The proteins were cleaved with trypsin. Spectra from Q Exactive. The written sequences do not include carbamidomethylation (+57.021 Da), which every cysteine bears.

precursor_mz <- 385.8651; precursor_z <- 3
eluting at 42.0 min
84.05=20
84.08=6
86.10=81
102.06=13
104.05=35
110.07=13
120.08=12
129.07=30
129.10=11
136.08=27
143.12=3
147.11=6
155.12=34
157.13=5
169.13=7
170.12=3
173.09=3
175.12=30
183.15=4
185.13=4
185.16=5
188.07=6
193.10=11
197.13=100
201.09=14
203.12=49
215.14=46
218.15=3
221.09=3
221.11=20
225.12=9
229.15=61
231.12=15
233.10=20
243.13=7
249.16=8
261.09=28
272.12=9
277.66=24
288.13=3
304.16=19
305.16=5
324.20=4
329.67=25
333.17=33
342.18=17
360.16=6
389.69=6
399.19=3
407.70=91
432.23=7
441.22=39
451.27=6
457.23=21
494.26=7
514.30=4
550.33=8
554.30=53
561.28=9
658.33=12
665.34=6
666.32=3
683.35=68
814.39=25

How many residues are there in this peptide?
The peptide is 9 residues long.

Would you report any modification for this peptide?
None.

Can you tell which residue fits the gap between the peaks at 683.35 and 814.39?
The interval measures 131.04 and matches methionine (M), residue mass 131.04.

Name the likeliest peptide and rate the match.
EIVMELHER [99%]

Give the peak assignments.
84.05 = imm. E-H2O; 86.10 = imm. L/I; 102.06 = a1+; 104.05 = imm. M; 110.07 = imm. H; 175.12 = y1+; 203.12 = int(VM-CO); 215.14 = a2+; 221.11 = y3++; 225.12 = b2-H2O+; 231.12 = int(VM); 233.10 = int(ME-CO); 243.13 = b2+; 261.09 = int(ME); 277.66 = y4++; 304.16 = y2+; 305.16 = y7+++; 324.20 = b3-H2O+; 333.17 = y5-H2O++; 342.18 = y5++; 360.16 = int(VME); 399.19 = y6-NH3++; 407.70 = y6++; 441.22 = y3+; 457.23 = y7++; 554.30 = y4+; 665.34 = y5-H2O+; 666.32 = y5-NH3+; 683.35 = y5+; 814.39 = y6+